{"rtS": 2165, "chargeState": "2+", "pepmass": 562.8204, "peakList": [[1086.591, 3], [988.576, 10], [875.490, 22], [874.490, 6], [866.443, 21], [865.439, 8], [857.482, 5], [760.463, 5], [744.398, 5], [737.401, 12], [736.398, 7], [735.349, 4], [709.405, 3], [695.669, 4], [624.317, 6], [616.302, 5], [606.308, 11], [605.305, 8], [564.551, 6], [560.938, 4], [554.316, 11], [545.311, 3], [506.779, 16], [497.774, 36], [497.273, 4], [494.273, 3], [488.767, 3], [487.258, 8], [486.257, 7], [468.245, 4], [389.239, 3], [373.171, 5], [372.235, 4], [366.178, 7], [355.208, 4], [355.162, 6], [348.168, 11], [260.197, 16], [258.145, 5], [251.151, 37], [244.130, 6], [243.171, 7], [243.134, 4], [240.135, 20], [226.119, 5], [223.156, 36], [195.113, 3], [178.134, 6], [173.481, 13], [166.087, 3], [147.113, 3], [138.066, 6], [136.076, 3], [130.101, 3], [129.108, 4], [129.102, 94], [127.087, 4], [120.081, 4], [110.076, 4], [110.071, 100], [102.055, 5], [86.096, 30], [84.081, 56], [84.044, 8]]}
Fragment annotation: y2 +KL at 260.197, y3 +E at 389.239, y7 at 874.490, b2 +HL at 251.151, b3 +D at 366.178, b4 +K at 494.273, b6 +EI at 736.398, b7 +E at 865.439, b8(2+) +K at 497.273, y2-17 at 243.171, b3-18 at 348.168, b5-18 at 605.305, a2 at 223.156, internal DKE-18 at 355.162, internal DKE at 373.171, internal LDKE at 486.257, Imm-E-18 at 84.044, Imm-K-17 at 84.081, Imm-L/I at 86.096, Imm-E at 102.055, Imm-H at 110.071
Potential peptides: {"HLDKEIEKL": "almost certain"}
Mods: none; Intensity explained: 48%; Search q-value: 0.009; Protein: p53 and DNA damage-regulated protein 1 (PDRG1, Q9NUG6); Residues: 83-91; Observed mass: 1123.626 Da

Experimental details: The sample analysed here came from Homo sapiens. Sample conditions: run type: fraction series; strain: SK-N-MC expressing HLA-A*02:01; material: cells; health: Ewing sarcoma; treatment: interferon gamma; dose: 100 IU/mL; time: 24 h; extract: HLA class I peptides (bb7.2 immunoprecipitation); fraction: 6. The peptides went into the measurement without being digested by a protease. The instrument was Orbitrap Fusion, and the fragmentation method was HCD.